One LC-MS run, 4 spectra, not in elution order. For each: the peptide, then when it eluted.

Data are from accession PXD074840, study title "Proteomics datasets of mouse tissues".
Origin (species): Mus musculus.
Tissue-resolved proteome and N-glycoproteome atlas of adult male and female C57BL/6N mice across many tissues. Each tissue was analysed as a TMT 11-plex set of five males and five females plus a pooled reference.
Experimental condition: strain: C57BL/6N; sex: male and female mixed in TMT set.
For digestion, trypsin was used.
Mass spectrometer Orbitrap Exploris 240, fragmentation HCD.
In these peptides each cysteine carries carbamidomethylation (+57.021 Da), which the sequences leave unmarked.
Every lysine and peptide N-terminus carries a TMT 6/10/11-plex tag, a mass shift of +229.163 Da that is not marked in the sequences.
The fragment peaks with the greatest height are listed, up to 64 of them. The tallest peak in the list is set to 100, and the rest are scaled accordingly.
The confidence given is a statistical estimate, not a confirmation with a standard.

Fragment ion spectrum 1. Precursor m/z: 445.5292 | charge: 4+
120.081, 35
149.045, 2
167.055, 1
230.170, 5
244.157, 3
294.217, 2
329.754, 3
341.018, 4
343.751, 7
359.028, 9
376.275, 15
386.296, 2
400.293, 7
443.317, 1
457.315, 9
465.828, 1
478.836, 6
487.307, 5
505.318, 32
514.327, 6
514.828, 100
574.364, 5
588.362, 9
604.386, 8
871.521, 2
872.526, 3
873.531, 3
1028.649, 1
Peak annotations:
376.275	y1 +K
505.318	y2 +E
604.386	y3 +V
294.217	b1++ +K
343.751	b2++ +V
400.293	b3++ +I
457.315	b4++ +N
1028.649	b5 +D
514.828	b5++
588.362	b6++ +F
487.307	y2-H2O
244.157	y2-H2O++
120.081	Imm-F
230.170	cleaved tag
Candidate sequences:
- KVINDFVEK (99%)
tR = 47.2 min

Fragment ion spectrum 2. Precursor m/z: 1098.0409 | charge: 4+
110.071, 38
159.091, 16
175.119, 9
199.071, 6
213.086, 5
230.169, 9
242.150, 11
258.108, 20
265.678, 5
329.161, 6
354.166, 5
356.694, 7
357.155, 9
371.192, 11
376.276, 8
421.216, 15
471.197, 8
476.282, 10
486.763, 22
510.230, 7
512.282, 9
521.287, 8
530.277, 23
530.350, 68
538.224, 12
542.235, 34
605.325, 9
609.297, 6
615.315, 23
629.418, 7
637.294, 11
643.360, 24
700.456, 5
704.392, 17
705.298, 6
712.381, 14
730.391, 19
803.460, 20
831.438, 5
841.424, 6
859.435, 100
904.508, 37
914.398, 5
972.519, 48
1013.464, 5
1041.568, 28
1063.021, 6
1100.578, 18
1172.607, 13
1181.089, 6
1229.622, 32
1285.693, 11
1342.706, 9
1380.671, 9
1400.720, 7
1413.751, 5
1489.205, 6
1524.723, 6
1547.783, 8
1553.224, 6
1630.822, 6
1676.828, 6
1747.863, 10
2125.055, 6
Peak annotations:
175.119	y1 +R
476.282	y4 +SLT
605.325	y5 +E
704.392	y6 +V
803.460	y7 +V
904.508	y8 +T
1041.568	y9 +H
521.287	y9++
1172.607	y10 +M
1285.693	y11 +L
1400.720	y12 +D
1547.783	y13 +F
1676.828	y14 +E
1747.863	y15 +A
1380.671	y24++
530.277	b3 +NAD
643.360	b4 +L
730.391	b5 +S
859.435	b6 +E
972.519	b7 +L
1100.578	b8 +Q
1229.622	b9 +E
1342.706	b10 +I
1413.751	b11 +A
512.282	y9-H2O++
712.381	b5-H2O
841.424	b6-H2O
831.438	a6
213.086	int PD
242.150	int LQ
258.108	int QE
371.192	int ELQ
538.224	int PDSTH
637.294	int PDSTHV
110.071	Imm-H
230.169	cleaved tag
Candidate sequences:
- NADLSELQEIASEPDSTHVYNVAEFDLMHTVVESLTR (99%)
tR = 86.7 min

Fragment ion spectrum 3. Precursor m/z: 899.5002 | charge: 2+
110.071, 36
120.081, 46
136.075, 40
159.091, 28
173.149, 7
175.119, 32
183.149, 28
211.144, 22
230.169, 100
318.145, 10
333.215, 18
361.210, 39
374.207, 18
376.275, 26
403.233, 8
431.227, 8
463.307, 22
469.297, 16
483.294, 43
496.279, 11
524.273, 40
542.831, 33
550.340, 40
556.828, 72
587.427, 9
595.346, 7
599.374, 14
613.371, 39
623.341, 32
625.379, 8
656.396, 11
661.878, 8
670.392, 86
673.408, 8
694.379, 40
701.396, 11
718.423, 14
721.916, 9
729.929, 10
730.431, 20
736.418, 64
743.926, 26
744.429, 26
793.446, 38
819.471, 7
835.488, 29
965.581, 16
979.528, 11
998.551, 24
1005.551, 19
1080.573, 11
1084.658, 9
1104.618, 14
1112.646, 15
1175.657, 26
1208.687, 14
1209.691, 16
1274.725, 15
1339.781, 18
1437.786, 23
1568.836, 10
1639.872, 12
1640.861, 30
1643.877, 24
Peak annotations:
175.119	y1 +R
718.423	y6
819.471	y7 +T
1005.551	y8 +W
1104.618	y9 +V
1175.657	y10 +A
1274.725	y11 +V
1437.786	y12 +Y
361.210	b1 +M
524.273	b2 +Y
623.341	b3 +V
694.379	b4 +A
793.446	b5 +V
979.528	b6 +W
1080.573	b7 +T
701.396	y6-NH3
333.215	a1
496.279	a2
595.346	a3
318.145	int PYG
431.227	int PYGI
136.075	Imm-Y
159.091	Imm-W
230.169	cleaved tag
Candidate sequences:
- MYVAVWTPYGILR (99%)
tR = 76.4 min

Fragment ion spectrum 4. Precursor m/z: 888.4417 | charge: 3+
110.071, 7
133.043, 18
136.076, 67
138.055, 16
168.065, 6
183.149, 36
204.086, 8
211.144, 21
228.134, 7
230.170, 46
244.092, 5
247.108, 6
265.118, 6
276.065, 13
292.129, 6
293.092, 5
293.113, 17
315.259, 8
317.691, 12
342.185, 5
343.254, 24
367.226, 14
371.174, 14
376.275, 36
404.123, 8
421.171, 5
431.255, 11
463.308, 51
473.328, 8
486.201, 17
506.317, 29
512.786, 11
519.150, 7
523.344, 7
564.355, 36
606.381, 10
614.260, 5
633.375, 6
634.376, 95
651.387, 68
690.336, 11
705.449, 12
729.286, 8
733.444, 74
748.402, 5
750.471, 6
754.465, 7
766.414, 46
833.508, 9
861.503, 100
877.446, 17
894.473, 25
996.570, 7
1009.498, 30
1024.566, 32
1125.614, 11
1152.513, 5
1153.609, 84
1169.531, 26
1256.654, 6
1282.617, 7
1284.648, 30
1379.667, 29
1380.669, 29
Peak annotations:
376.275	y1 +K
463.308	y2 +S
564.355	y3 +T
651.387	y4 +S
766.414	y5 +D
894.473	y6 +Q
1009.498	y7 +D
1169.531	y8 +C
1282.617	y9 +L
1379.667	y10 +P
690.336	y10++
343.254	b1 +L
506.317	b2 +Y
634.376	b3 +Q
733.444	b4 +V
861.503	b5 +Q
1024.566	b6 +Y
1153.609	b7 +E
1284.648	b8 +M
633.375	y4-H2O
748.402	y5-H2O
877.446	y6-NH3
1152.513	y8-NH3
315.259	a1
606.381	a3
705.449	a4
833.508	a5
996.570	a6
1125.614	a7
1256.654	a8
183.149	int PL-CO
211.144	int PL
228.134	int QV
244.092	int DQ
265.118	int YE-CO
276.065	int CD
292.129	int YQ
293.113	int YE
342.185	int MPL
371.174	int PLC
404.123	int CDQ
421.171	int QYE
486.201	int PLCD
519.150	int CDQD
614.260	int PLCDQ
729.286	int PLCDQD
133.043	Imm-C(cam)
136.076	Imm-Y
230.170	cleaved tag
1380.669	y10 isotope
Candidate sequences:
- LYQVQYEMPLCDQDSTSK (99%)
tR = 57.3 min